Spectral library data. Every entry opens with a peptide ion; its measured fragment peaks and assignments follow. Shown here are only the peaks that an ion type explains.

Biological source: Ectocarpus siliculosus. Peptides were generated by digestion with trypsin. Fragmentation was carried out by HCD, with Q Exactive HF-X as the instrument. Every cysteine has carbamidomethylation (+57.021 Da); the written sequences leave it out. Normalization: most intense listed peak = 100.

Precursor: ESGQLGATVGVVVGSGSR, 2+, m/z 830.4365
175.119 (17) [y1]
186.087 (35) [internal-GQ]
199.071 (7) [b2-H2O]
217.082 (9) [b2]
273.119 (45) [internal-SGQ]
319.173 (7) [y3]
384.151 (41) [b4-H2O]
386.204 (8) [internal-SGQL]
402.161 (25) [b4]
406.207 (7) [y4]
463.226 (38) [y5]
497.235 (21) [b5-H2O]
515.246 (14) [b5]
554.256 (15) [b6-H2O]
562.294 (25) [y6]
625.291 (8) [b7-H2O]
661.363 (31) [y7]
726.342 (7) [b8-H2O]
760.437 (10) [y8]
817.452 (84) [y9]
825.403 (8) [b9-H2O]
916.520 (37) [y10]
1017.569 (50) [y11]
1088.608 (24) [y12]
1145.628 (100) [y13]
1258.713 (30) [y14]
Posterior probability: 99%

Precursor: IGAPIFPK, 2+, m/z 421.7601
70.066 (7) [immonium P]
84.081 (21) [immonium K-NH3]
86.097 (100) [immonium L/I]
120.081 (15) [immonium F]
129.102 (8) [y1-H2O]
143.117 (12) [a2]
147.113 (9) [y1]
171.113 (19) [b2]
227.139 (10) [y2-NH3]
244.166 (10) [y2]
301.188 (5) [y5^2+]
391.234 (6) [y3]
Posterior probability: 98%

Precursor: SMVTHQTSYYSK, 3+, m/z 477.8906
101.071 (12) [immonium Q]
104.053 (14) [immonium M]
110.072 (60) [immonium H]
129.103 (47) [y1-H2O]
130.087 (100) [y1-NH3]
136.076 (31) [immonium Y]
147.113 (47) [y1]
191.085 (73) [a2]
216.132 (20) [y2-H2O]
219.080 (25) [b2]
234.145 (44) [y2]
507.238 (44) [y8^2+]
557.762 (23) [y9^2+]
607.295 (25) [y10^2+]
Posterior probability: 99%

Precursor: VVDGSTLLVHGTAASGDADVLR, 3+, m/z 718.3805
171.150 (100) [a2]
175.120 (8) [y1]
195.090 (3) [internal-HG]
199.145 (30) [b2]
314.172 (6) [b3]
387.273 (14) [y3]
573.342 (16) [y5]
626.309 (4) [y13-H2O^2+]
635.316 (24) [y13^2+]
684.851 (7) [y14^2+]
688.370 (4) [y6]
741.394 (7) [y15^2+]
745.388 (9) [y7]
797.935 (5) [y16^2+]
832.420 (12) [y8]
848.461 (6) [y17^2+]
891.977 (4) [y18^2+]
892.483 (6) [y18^2+ isotope]
903.457 (11) [y9]
920.488 (15) [y19^2+]
968.998 (12) [y20-H2O^2+]
974.495 (11) [y10]
978.001 (64) [y20^2+]
1027.536 (11) [y21^2+]
1075.544 (10) [y11]
1114.553 (3) [y12-H2O]
1132.565 (45) [y12]
1269.625 (47) [y13]
1368.694 (16) [y14]
1481.776 (6) [y15]
Posterior probability: 99%

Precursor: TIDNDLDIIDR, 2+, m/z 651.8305
175.119 (17) [y1]
187.144 (100) [a2]
197.128 (2) [b2-H2O]
201.124 (3) [internal-ID-CO]
215.139 (17) [b2]
229.118 (4) [internal-ID]
230.077 (2) [internal-DN]
290.146 (4) [y2]
330.166 (4) [b3]
345.104 (3) [internal-DND]
403.230 (5) [y3]
458.187 (2) [internal-IDND]
631.341 (9) [y5]
744.427 (9) [y6]
859.450 (5) [y7]
973.495 (8) [y8]
1071.501 (3) [y9-NH3]
1088.523 (32) [y9]
Posterior probability: 99%

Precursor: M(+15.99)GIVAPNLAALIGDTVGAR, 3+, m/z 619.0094
143.118 (3) [internal-GI-CO]
157.133 (5) [internal-LA-CO]
158.093 (4) [y1-NH3]
171.113 (4) [internal-GI]
175.119 (13) [y1]
185.129 (5) [internal-LA]
205.064 (5) [b2]
212.103 (8) [internal-PN]
246.157 (4) [y2]
254.150 (5) [b3-CH4SO]
256.166 (3) [internal-LAA]
283.140 (3) [internal-APN]
286.146 (3) [y3-NH3]
290.153 (7) [a3]
303.176 (9) [y3]
318.147 (22) [b3]
325.188 (5) [internal-PNL]
396.224 (4) [internal-APNL]
402.244 (6) [y4]
417.215 (4) [b4]
460.256 (5) [a5]
467.262 (6) [internal-PNLAA]
485.283 (4) [y5-H2O]
488.253 (15) [b5]
503.293 (30) [y5]
580.345 (3) [internal-PNLAAL]
585.299 (3) [b6]
657.324 (4) [y7-H2O]
675.341 (100) [y7]
699.348 (42) [b7]
788.425 (56) [y8]
812.431 (13) [b8]
883.474 (8) [b9]
901.508 (18) [y9]
937.473 (4) [b10-NH3]
954.510 (20) [b10]
972.544 (25) [y10]
1043.584 (9) [y11]
Posterior probability: 99%